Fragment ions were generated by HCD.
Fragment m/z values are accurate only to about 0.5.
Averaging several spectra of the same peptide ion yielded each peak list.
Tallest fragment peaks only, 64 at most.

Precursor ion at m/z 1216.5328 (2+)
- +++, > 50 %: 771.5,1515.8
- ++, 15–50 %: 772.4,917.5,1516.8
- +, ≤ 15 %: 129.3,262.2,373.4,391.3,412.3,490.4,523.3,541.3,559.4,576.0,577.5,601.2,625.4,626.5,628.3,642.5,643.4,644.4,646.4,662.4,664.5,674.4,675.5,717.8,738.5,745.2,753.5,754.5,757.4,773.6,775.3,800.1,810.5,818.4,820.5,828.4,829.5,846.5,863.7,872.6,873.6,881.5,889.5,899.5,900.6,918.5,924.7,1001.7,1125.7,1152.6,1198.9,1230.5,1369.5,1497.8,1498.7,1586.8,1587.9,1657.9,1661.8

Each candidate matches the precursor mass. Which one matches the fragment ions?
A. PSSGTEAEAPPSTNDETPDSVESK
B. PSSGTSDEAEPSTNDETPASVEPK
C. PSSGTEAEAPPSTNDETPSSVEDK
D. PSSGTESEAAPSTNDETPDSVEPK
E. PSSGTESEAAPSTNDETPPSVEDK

Answer: E
Looking at matched b and y ions, we get 4 for A, 6 for B, 8 for C, 16 for D and 19 for E.

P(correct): 0.99
Peak labels:
mz,ion
129.3,y1-H2O
262.2,y2
373.4,y3-H2O
391.3,y3
412.3,b5-H2O
490.4,y4
541.3,b6-H2O
577.5,y5
628.3,b7-H2O
646.4,b7
674.4,y6
675.5,y6 iso1
753.5,y7-H2O
757.4,b8-H2O
771.5,y7
772.4,y7 iso1
775.3,b8
818.4,a9
828.4,b9-H2O
846.5,b9
872.6,y8
873.6,y8 iso1
889.5,a10
899.5,b10-H2O
900.6,b10-H2O iso1
917.5,b10
918.5,b10 iso1
1001.7,y9
1230.5,y11
1497.8,y14-H2O
1515.8,y14
1516.8,y14 iso1
1586.8,y15
1587.9,y15 iso1
1657.9,y16
1661.8,b17